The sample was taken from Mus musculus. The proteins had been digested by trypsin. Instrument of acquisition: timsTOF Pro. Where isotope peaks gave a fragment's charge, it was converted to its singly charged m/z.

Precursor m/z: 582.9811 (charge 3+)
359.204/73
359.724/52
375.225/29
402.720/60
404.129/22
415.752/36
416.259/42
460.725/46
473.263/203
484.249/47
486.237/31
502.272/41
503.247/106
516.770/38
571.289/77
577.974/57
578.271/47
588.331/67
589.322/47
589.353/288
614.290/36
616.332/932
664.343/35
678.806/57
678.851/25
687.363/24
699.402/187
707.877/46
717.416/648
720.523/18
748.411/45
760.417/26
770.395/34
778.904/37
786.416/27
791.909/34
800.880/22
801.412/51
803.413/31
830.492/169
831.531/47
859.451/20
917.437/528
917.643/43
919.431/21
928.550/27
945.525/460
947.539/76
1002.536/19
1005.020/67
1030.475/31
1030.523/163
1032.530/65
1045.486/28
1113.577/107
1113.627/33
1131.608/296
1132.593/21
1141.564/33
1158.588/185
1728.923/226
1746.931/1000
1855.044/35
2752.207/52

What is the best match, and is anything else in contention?
KSADTLWDIQK(hib)DLK
Confidence: high

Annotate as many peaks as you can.
y3 375.225
y6 2+ 415.752
y7 2+ 473.263
b5 503.247
b10-NH3 2+ 571.289
y4 589.353
b6 616.332
y5-H2O 699.402
y5 717.416
b13-H2O 2+ 791.909
y13-NH3 2+ 801.412
y6 830.492
b8 917.437
y7 945.525
b9 1030.523
y8 1131.608
b10-NH3 1141.564
b10 1158.588
p 1746.931

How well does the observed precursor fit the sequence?
+0.9 ppm, based on a calculated m/z of 582.9806.

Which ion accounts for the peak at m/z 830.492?
m/z 830.492, ion y6, the last 6 residues (IQKDLK), charge 1+.

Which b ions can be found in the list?
b5, b6, b8, b9 and b10.